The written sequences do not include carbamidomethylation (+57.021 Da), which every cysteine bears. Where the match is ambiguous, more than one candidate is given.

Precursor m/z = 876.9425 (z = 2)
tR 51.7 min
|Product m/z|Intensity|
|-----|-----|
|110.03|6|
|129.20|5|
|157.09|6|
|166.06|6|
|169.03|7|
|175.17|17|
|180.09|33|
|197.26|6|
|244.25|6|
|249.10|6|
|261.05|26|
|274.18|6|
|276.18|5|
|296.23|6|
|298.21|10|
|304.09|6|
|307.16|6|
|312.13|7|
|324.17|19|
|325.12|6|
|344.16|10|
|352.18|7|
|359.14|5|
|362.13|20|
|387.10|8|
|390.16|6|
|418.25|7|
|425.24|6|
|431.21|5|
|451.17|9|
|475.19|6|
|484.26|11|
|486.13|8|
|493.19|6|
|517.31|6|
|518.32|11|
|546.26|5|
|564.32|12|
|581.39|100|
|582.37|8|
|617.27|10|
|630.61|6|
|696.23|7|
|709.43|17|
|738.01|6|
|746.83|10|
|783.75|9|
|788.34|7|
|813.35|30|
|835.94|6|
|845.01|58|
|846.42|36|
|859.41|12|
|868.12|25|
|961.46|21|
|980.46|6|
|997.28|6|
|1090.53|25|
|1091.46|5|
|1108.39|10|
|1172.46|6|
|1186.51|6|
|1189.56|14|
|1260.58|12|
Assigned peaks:
175.17: y1 +R
274.18: y2 +V
387.10: y3 +L
484.26: y4 +P
581.39: y5 +P
709.43: y6 +Q
846.42: y7 +H
961.46: y8 +D
1090.53: y9 +E
1189.56: y10 +V
1260.58: y11 +A
696.23: y12^2+ +M
746.83: y13^2+ +T
261.05: b2 +IM[+15.9949]
362.13: b3 +T
493.19: b4 +M
1172.46: b10
157.09: y1-H2O
344.16: b3-H2O
475.19: b4-H2O
546.26: b5-H2O
564.32: y5-NH3 or b5
868.12: p-H2O^2+
110.03: Imm-H
582.37: y5 13C
1091.46: y9 13C
Match: IM[+15.9949]TMAVEDHQPPLVR
P(correct): 99%
Other contenders: none found
Mods: oxidation on M2; Elemental formula: C75H125N21O23S2; Precursor mass error: +0.3 ppm; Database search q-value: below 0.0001; Precursor neutral mass: 1751.870 Da

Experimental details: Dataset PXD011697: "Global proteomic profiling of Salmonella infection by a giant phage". The sample under study is from Salmonella phage SPN3US. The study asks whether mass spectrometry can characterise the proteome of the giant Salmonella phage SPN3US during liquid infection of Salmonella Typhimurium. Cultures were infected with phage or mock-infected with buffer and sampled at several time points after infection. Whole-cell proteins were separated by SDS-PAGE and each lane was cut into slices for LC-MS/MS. Recorded for this sample: material: cells; medium: M9CA medium with glucose. Cleavage enzyme: trypsin. MS used: Orbitrap Fusion Lumos. Fragment masses are of low resolution, good to about 0.5 m/z.